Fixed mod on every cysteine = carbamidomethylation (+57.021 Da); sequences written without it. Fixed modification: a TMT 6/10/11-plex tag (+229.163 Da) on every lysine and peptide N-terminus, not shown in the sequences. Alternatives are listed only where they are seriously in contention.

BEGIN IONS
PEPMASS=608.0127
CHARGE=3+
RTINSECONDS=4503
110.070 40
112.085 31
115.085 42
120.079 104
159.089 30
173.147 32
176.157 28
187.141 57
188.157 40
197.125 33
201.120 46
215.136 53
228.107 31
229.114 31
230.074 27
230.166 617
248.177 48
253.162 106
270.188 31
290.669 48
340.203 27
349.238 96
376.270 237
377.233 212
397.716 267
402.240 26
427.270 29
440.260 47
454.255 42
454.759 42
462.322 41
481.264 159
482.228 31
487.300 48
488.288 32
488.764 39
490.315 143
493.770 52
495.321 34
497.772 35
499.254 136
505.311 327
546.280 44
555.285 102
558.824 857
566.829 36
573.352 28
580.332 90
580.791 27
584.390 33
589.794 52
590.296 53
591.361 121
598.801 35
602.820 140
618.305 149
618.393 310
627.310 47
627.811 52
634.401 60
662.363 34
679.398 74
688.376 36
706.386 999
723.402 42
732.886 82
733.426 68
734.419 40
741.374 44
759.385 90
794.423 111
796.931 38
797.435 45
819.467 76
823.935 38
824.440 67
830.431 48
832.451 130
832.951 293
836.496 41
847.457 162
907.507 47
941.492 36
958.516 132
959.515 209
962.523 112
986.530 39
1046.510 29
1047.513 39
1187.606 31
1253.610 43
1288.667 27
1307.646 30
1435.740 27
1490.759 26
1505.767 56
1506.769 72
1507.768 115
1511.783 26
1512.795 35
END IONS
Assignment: FLTDLRNDIEK, 99%
Modifications: only the fixed ones; Molecular formula: C76[13C]8H138N18[15N]2O24; Bond coverage: 9 of 10; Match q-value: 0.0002
Annotation: 112.085 imm R-NH3; 120.079 imm F; 187.141 internal-LT-CO; 197.125 internal-LT-H2O; 201.120 internal-DL-CO; 215.136 internal-LT; 229.114 internal-DL; 230.074 internal-ND; 230.166 tag ion; 253.162 y2^2; 270.188 internal-LR; 349.238 a1; 376.270 y1; 377.233 b1; 462.322 a2; 487.300 y2-H2O; 488.288 b6^2; 490.315 b2; 493.770 y6-NH3^2; 499.254 internal-DLRN; 505.311 y2; 558.824 y7^2; 573.352 b3-H2O; 591.361 b3; 602.820 b8^2; 618.393 y3; 688.376 b4-H2O; 706.386 b4; 723.402 y10^2; 819.467 b5; 830.431 y5-NH3; 847.457 y5; 986.530 y6-NH3; 1187.606 b8-NH3

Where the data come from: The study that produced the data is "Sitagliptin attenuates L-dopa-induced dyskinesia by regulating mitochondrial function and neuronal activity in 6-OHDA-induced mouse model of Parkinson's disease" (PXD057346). The sample comes from Mus musculus. Recorded for this sample: run type: fraction series; material: striatum; mixed conditions: vehicle + L-dopa and sitagliptin + L-dopa; fraction: fraction 07. Digested with trypsin. Tandem mass spectra were obtained on Orbitrap Exploris 240 by means of HCD fragmentation.